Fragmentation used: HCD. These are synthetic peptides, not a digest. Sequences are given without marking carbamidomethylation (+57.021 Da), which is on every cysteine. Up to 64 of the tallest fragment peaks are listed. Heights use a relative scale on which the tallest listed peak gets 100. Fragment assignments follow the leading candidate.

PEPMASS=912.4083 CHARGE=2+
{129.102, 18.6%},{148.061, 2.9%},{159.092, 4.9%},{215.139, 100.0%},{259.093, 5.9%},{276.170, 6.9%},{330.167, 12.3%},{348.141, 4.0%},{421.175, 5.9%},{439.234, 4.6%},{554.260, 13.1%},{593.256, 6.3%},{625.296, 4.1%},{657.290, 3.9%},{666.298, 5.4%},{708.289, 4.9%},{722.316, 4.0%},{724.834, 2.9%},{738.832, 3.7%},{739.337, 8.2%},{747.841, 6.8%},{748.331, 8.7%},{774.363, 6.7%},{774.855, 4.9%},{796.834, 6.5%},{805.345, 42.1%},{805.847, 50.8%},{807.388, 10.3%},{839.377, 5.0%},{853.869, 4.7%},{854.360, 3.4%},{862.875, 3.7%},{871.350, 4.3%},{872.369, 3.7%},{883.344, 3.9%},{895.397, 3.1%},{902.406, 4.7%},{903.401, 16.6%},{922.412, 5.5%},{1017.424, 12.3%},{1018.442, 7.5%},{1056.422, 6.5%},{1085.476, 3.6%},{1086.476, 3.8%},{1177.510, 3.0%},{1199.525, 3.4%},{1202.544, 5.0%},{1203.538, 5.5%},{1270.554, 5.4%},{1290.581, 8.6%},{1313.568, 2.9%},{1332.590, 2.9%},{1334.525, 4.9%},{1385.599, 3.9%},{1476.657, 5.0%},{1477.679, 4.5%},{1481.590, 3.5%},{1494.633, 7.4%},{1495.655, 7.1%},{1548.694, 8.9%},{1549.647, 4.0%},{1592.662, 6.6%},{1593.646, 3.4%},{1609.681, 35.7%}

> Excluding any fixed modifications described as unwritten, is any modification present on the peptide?
Modifications to report: none.

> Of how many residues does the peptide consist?
Length: 15 residues.

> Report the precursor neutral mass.
Applying (m/z − 1.00728) × 2 yields 1822.802 Da.

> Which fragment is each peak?
y(2) +PV 215.139, y(3) +D 330.167, y(7) 807.388, y(8) +D 922.412, y(9) +Y 1085.476, y(10) +N 1199.525, y(11) +A 1270.554, y(12) +D 1385.599, b(2) +KF 276.170, b(3) +Y 439.234, b(4) +D 554.260, b(5) +A 625.296, b(6) +N 739.337, b(7) +Y 902.406, b(8) +D 1017.424, b(10) +GK 1202.544, b(11)++ +E 666.298, b(12) +Y 1494.633, b(12)++ 747.841, b(13) +D 1609.681, b(13)++ 805.345, b(14)++ +P 853.869, b(6)-NH3 722.316, b(10)-NH3++ 593.256, b(11)-H2O 1313.568, b(11)-H2O++ 657.290, b(12)-H2O 1476.657, b(12)-H2O++ 738.832, b(13)-NH3 1592.662, b(13)-NH3++ 796.834, precursor-H2O++ 903.401, b(13)++ isotope 805.847, y(9) isotope 1086.476, b(10) isotope 1203.538

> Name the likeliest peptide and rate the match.
KFYDANYDGKEYDPV (0.99)

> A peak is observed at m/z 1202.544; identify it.
m/z 1202.544 is identified as b(10), representing the first 10 residues (KFYDANYDGK), charge 1+.

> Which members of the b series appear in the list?
b2, b3, b4, b5, b6, b7, b8, b10, b11, b12, b13 and b14.

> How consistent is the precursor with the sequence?
That is an error of -1.6 ppm, since the calculated m/z is 912.4098.

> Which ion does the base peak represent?
That peak, m/z 215.139, is y(2): the last 2 residues (PV), charge 1+.